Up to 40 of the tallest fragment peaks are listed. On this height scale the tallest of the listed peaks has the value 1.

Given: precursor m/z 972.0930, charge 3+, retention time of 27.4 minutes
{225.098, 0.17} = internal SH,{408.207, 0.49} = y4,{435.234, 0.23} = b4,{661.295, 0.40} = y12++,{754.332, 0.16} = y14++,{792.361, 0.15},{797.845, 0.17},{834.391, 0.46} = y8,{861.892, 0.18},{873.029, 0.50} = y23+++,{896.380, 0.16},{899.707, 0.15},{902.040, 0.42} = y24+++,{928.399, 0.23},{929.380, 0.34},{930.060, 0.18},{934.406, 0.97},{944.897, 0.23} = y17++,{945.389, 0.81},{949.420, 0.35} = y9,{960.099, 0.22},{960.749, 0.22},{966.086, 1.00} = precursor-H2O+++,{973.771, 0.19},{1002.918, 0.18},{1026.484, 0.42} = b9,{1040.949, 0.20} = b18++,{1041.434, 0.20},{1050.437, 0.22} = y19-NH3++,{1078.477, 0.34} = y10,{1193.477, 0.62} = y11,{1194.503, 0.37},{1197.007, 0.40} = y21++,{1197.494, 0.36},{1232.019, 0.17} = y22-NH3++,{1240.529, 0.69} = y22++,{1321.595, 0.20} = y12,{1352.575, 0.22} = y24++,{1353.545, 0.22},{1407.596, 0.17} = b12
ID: LPSHSFEIDHEDADKDEDTTSHSSSK
Est. probability: 90%
Mods: none; Precursor error: +1.2 ppm; Matched intensity: 60%; Bond coverage: 12 of 25; Source protein: Dedicator of cytokinesis protein 10 (DOCK10, Q96BY6); Location: 147-172; Taxon: Homo sapiens; Precursor neutral mass: 2913.257 Da; Residues whose order the peaks leave open: L1-P2, F6-D9, H10-D12, A13-D14, T19-H22, S23-K26

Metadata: The sample originates from Homo sapiens. Recorded for this sample: material: peripheral blood mononuclear cell nuclear extract; treatment: none (nuclear proteome); extract: nuclear extract, FASP digest; method: label-free, SAX fractionation; fraction: SAX pH 4. Protease for the digest: trypsin. Fragmentation by HCD.